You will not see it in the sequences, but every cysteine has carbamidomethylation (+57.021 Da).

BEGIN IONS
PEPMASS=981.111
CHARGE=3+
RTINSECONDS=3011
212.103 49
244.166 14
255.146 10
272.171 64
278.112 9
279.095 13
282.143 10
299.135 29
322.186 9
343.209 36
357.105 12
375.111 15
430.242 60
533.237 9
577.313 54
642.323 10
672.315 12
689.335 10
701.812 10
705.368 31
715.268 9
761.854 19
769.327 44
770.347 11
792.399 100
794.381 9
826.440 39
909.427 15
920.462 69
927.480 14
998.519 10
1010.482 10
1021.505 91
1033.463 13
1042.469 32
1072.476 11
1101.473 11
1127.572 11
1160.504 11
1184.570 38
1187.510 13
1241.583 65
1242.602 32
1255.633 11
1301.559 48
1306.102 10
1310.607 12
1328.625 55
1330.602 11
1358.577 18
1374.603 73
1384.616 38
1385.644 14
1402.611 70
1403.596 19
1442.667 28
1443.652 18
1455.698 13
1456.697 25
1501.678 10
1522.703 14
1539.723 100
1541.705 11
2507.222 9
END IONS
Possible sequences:
1. GGYDGYRPSFSNTPNSGYTQSQFSAPR 99%
Cleavages seen: 17 of 26
Protein's organism: Homo sapiens
Residues the ladder does not order: G1-Y3, D4-R7, P8-S11, P26-R27
Matched peaks: [(272.171, "y2 +PR"), (343.209, "y3 +A"), (430.242, "y4 +S"), (577.313, "y5 +F"), (705.368, "y6 +Q"), (792.399, "y7 +S"), (920.462, "y8 +Q"), (1021.505, "y9 +T"), (1184.570, "y10 +Y"), (1241.583, "y11 +G"), (1328.625, "y12 +S"), (1442.667, "y13 +N"), (1539.723, "y14 +P"), (278.112, "b3 +GGY"), (769.327, "b7"), (1187.510, "b11"), (1301.559, "b12 +N"), (1402.611, "b13 +T"), (701.812, "b13++"), (255.146, "y2-NH3"), (1310.607, "y12-H2O"), (1522.703, "y14-NH3"), (761.854, "y14-NH3++"), (1374.603, "a13"), (212.103, "internal PN"), (279.095, "internal YD"), (299.135, "internal PNS"), (533.237, "internal PSFSN")]

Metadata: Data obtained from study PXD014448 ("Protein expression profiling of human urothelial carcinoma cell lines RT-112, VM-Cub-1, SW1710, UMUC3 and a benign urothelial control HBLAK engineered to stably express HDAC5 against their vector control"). Source species: Homo sapiens. Experimental condition: strain: UM-UC-3; material: cultured cells; genotype: HDAC5 overexpression (lentiviral); health: urothelial carcinoma; medium: DMEM GlutaMAX with 10% fetal calf serum. Peptides were generated by digestion with trypsin. These are HCD spectra acquired on Q Exactive.